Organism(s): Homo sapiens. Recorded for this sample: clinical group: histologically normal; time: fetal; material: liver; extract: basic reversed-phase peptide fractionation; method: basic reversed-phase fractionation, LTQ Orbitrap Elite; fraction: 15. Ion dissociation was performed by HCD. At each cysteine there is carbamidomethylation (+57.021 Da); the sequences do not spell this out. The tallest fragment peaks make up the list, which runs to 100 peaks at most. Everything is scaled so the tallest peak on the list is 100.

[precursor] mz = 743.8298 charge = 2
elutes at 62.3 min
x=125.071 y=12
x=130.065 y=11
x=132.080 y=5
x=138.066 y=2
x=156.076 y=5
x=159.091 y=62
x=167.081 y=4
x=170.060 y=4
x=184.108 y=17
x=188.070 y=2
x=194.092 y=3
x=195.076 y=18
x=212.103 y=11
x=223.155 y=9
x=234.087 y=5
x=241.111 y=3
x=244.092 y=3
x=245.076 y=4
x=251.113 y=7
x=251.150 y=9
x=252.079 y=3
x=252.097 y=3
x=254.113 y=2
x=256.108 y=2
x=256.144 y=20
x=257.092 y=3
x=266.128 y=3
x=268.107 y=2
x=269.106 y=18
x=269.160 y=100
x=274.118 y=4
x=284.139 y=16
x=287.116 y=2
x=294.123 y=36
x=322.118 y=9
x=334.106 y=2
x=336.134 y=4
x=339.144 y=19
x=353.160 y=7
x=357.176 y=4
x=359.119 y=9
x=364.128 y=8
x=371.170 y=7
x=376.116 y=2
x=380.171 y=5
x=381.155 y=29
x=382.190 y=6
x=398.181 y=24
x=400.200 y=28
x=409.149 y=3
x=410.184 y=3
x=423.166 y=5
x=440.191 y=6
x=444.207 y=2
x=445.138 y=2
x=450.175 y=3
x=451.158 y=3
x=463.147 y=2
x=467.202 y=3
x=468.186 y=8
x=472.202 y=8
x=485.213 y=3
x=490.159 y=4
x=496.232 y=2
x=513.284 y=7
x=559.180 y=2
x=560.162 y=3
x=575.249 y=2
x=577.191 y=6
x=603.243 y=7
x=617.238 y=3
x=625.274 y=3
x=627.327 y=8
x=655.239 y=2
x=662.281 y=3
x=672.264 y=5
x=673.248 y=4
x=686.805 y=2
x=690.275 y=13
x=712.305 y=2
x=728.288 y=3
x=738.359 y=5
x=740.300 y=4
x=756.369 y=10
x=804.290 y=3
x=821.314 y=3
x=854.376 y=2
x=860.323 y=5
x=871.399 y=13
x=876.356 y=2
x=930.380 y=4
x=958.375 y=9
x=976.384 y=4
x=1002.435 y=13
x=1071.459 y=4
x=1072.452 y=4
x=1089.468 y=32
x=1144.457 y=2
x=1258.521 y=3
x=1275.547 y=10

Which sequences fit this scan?
  NPWSMDENLMHI	0.99

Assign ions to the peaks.
159.09 is W immonium; 184.11 is a(2); 194.09 is b(2)-H2O; 195.08 is b(2)-NH3; 212.10 is b(2); 241.11 is int MH-CO; 244.09 is int EN; 245.08 is int DE; 251.15 is y(2)-H2O; 256.11 is int WS-H2O; 256.14 is int PW-CO; 269.11 is int MH; 269.16 is y(2); 274.12 is int WS; 284.14 is int PW; 334.11 is int SMD; 353.16 is int PWS-H2O; 357.18 is int ENL; 359.12 is int DEN; 371.17 is int PWS; 376.12 is int MDE; 380.17 is b(3)-H2O; 381.16 is b(3)-NH3; 382.19 is y(3)-H2O; 398.18 is b(3); 400.20 is y(3); 463.15 is int SMDE; 467.20 is b(4)-H2O; 468.19 is b(4)-NH3; 472.20 is int DENL; 485.21 is b(4); 490.16 is int MDEN; 496.23 is int NLMH; 513.28 is y(4); 617.24 is int PWSMD; 627.33 is y(5); 686.81 is y(11)++; 738.36 is y(6)-H2O; 756.37 is y(6); 854.38 is y(7)-NH3; 860.32 is b(7); 871.40 is y(7); 1002.44 is y(8); 1071.46 is y(9)-H2O; 1089.47 is y(9); 1258.52 is y(10)-NH3; 1275.55 is y(10)

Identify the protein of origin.
Argininosuccinate synthase (ASS1, P00966), residues 177 to 188.

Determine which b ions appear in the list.
b2, b3, b4 and b7.

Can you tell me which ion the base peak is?
For m/z 269.160, the assignment is y(2): the last 2 residues (HI), charge 1+.